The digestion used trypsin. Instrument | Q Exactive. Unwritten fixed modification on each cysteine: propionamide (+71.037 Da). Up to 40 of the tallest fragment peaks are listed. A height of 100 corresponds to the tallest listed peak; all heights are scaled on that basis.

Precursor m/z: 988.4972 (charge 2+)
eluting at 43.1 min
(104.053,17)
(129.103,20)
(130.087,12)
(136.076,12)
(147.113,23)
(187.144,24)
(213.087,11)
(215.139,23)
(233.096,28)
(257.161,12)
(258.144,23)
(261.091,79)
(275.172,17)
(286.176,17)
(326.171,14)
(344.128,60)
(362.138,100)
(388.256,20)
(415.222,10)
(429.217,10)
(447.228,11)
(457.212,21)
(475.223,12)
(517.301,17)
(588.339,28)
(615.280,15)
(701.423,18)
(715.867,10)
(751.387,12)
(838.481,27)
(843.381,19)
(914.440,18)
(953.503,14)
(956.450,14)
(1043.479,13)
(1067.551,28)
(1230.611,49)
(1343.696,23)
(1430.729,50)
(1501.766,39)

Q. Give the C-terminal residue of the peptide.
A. K, lysine.

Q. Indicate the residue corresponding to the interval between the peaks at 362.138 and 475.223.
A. The residue mass of leucine or isoleucine (L/I) is 113.084, which matches the gap of 113.085.

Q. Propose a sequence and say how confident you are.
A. METLASLYNDHLAELQK (0.99)

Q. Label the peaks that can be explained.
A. {"104.053": "imm(M)", "129.103": "y1-H2O", "130.087": "y1-NH3", "136.076": "imm(Y)", "147.113": "y1", "187.144": "internal-TL-CO", "215.139": "internal-TL", "233.096": "a2", "257.161": "y2-H2O", "258.144": "y2-NH3", "261.091": "b2", "275.172": "y2", "286.176": "internal-TLA", "344.128": "b3-H2O", "362.138": "b3", "388.256": "y3", "415.222": "internal-ETLA", "447.228": "a4", "457.212": "b4-H2O", "475.223": "b4", "517.301": "y4", "588.339": "y5", "615.280": "b6-H2O", "701.423": "y6", "715.867": "y12++", "751.387": "y13++", "838.481": "y7", "953.503": "y8", "1067.551": "y9", "1230.611": "y10", "1343.696": "y11", "1430.729": "y12", "1501.766": "y13"}

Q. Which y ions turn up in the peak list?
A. y1, y2, y3, y4, y5, y6, y7, y8, y9, y10, y11, y12 and y13.

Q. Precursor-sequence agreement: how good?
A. The error is +3.9 ppm relative to the theoretical m/z of 988.4933.

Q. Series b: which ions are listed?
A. b2, b3 and b4.